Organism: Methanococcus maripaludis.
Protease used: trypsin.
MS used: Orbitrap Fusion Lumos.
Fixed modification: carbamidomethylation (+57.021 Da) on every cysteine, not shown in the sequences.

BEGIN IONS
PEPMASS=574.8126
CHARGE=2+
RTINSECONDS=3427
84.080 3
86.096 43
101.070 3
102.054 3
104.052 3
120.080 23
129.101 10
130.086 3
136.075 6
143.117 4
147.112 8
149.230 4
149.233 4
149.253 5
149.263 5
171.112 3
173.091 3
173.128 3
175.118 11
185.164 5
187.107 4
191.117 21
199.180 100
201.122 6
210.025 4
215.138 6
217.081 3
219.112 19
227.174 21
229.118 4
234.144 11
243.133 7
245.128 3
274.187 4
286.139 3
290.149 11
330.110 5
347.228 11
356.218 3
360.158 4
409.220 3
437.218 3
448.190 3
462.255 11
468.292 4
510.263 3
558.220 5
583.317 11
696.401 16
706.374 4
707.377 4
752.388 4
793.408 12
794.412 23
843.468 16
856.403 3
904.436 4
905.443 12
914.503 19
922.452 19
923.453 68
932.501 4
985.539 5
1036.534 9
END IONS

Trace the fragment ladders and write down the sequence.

The neutral mass is 1147.611 Da for the 2+ precursor at m/z 574.8126.

Take water plus a proton (19.018) as the start and read the y series from the C-terminus:
y1 147.112: +128.094 = K
y2 234.144: +87.032 = S
y3 347.228: +113.084 = L/I
y4 462.255: +115.027 = D
y6 706.374: +244.119 = a gap that may be F + P, or L/I + M (this step gives no order)
y7 793.408: +87.034 = S
y8 922.452: +129.044 = E
Delta mass, final y ion to intact peptide (MH+): 226.17 = maybe L/I + L/I

b ladder (N-terminus first), start = proton (1.007):
b2 227.174: +226.167 = maybe L/I + L/I
b3 356.218: +129.044 = E

Reading, N- to C-terminus: {226.167}ES{244.119}DLSK (unresolved stretches are given as masses). L = Leu or Ile.

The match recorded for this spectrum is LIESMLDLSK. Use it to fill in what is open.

The gap of 226.167 is LI, calculated 226.168.
The gap of 244.119 is ML, calculated 244.125.
Its calculated mass is 1147.616 Da, and the precursor gives 1147.611.

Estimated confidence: 0.99
Peaks accounted for: 147.112 -> y1; 234.144 -> y2; 347.228 -> y3; 462.255 -> y4; 706.374 -> y6; 793.408 -> y7; 922.452 -> y8; 227.174 -> b2; 356.218 -> b3; 129.101 -> y1-H2O; 130.086 -> y1-NH3; 904.436 -> y8-H2O; 199.180 -> a2; 360.158 -> int. MLD; 84.080 -> immonium K-NH3; 86.096 -> immonium L/I; 102.054 -> immonium E; 104.052 -> immonium M